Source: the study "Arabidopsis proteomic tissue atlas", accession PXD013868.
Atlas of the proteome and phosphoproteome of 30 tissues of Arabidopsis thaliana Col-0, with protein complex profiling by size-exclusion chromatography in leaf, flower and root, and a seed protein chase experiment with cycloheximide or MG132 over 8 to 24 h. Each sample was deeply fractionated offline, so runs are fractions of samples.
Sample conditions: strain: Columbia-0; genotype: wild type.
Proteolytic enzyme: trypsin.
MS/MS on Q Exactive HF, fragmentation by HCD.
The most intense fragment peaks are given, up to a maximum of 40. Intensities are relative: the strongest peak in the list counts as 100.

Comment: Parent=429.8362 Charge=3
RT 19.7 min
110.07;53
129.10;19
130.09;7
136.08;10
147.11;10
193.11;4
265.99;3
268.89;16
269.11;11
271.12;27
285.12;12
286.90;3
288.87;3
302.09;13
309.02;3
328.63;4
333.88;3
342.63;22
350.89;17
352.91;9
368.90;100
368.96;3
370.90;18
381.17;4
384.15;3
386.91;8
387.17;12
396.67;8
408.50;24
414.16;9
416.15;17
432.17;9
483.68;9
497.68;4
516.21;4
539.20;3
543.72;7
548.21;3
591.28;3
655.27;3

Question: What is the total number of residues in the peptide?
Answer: 9 residues.

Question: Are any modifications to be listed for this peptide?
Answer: Yes, the peptide has oxidation on M6 and oxidation on M8.

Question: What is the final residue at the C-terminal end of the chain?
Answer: Lysine, i.e. K.

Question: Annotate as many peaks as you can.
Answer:
mz,ion
147.11,y1
384.15,y8^3
269.11,b2
432.17,b3
285.12,b4^2
342.63,b5^2
416.15,b6^2
497.68,b7^2
129.10,y1-18
130.09,y1-17
414.16,b3-18
408.50,p-64^3
110.07,imm H
136.08,imm Y

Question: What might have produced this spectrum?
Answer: HMYHDM(ox)YM(ox)K - secure